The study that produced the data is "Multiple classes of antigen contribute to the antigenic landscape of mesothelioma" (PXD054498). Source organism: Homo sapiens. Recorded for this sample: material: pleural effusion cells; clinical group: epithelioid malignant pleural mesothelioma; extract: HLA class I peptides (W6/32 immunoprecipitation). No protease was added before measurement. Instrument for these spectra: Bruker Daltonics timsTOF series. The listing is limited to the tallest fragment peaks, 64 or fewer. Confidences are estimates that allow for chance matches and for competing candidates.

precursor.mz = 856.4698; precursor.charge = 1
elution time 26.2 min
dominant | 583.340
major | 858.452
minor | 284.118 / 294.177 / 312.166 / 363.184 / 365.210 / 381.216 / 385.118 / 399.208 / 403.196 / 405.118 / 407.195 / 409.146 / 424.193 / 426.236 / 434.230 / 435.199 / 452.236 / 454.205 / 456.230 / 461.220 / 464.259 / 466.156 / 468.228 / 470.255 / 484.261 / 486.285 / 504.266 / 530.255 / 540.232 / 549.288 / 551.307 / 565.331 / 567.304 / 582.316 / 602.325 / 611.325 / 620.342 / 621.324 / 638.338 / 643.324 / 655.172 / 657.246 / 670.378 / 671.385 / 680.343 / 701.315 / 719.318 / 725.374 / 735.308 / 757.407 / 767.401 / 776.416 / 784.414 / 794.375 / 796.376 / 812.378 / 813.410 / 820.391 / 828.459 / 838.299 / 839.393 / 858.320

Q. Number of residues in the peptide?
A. It has 9 residues.

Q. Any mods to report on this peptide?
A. No, nothing to report.

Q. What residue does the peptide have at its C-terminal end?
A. That is leucine or isoleucine (L/I).

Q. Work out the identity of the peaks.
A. 294.18 internal PPV | 365.21 internal PPVA | 468.23 b5 | 486.29 y5 | 549.29 b6-H2O | 565.33 y6-H2O | 567.30 b6 | 583.34 y6 | 620.34 b7-H2O | 638.34 b7 | 670.38 y7 | 725.37 b8 | 757.41 y8

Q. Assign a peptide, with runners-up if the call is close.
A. VSSPPVASL (confident)

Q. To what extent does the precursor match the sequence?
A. The theoretical m/z is 856.4775, which gives an error of -8.9 ppm.

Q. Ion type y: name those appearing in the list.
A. y5, y6, y7 and y8.

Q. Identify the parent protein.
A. Fibrocystin-L (PKHD1L1, Q86WI1), residues 1828 to 1836.